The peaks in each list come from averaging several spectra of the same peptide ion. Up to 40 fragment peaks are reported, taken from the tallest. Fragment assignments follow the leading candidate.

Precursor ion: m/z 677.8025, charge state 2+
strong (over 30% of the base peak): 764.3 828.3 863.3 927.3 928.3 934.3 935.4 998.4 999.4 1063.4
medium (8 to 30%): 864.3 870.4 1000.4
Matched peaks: 828.3 (y6), 927.3 (y7), 998.4 (y8), 928.3 (y7+i)
Putative peptide: LNEAVM[Oxidation]EEM[Oxidation]TR, 90%
Mods: oxidation on M6 and oxidation on M9
Share of listed intensity explained: 37%
Residues whose order the peaks leave open: L1-E3, M6-R11

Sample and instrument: Sample from Zea mays. Acquired with HCD fragmentation. MS2 resolution: low (0.5 m/z tolerance).